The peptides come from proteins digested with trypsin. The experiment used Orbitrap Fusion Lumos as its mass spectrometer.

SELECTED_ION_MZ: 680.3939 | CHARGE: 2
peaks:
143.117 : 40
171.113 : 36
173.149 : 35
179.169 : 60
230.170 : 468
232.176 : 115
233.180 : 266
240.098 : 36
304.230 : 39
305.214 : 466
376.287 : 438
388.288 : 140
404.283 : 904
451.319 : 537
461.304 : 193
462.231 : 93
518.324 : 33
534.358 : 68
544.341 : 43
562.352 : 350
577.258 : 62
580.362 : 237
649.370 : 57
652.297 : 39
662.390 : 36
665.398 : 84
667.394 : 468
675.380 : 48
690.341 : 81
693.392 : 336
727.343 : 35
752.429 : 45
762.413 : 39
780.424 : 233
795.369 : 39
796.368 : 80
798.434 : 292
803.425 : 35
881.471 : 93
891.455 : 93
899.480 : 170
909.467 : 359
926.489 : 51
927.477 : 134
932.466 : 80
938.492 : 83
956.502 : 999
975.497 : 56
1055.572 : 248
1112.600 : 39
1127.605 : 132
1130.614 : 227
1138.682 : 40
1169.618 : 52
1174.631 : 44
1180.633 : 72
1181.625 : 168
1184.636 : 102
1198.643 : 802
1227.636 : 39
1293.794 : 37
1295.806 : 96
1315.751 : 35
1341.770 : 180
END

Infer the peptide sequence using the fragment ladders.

The precursor's neutral mass is 1358.773 Da, given m/z 680.3939 and charge 2+.

Here is the y series, read from the C-terminus and starting from water plus a proton (19.018):
y1 451.319: +432.301 = K(+304.21)
y2 580.362: +129.043 = E
y3 667.394: +87.032 = S
y4 798.434: +131.040 = M
y5 899.480: +101.046 = T
y6 956.502: +57.022 = G
From the last y ion to the intact peptide (MH+): 403.28 = V with the terminal +304.21

b ladder, read from the N-terminal end, beginning with a proton (1.007):
b1 404.283: +403.276 = V with the terminal +304.21
b2 461.304: +57.021 = G
b3 562.352: +101.048 = T
b4 693.392: +131.040 = M
b5 780.424: +87.032 = S
b6 909.467: +129.043 = E
Gap from the last b ion to MH+ - H2O: 432.30 = K(+304.21)

Sequence matched: [+304.2071]-VGTMSEK[+304.2071] (theoretical mass 1358.772 Da).

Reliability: 0.99
Explained peaks: 451.319 is y1+; 580.362 is y2+; 667.394 is y3+; 798.434 is y4+; 899.480 is y5+; 956.502 is y6+; 404.283 is b1+; 461.304 is b2+; 562.352 is b3+; 693.392 is b4+; 780.424 is b5+; 909.467 is b6+; 881.471 is y5-H2O+; 938.492 is y6-H2O+; 544.341 is b3-H2O+; 675.380 is b4-H2O+; 762.413 is b5-H2O+; 891.455 is b6-H2O+; 376.287 is a1+; 534.358 is a3+; 665.398 is a4+; 752.429 is a5+; 305.214 is cleaved tag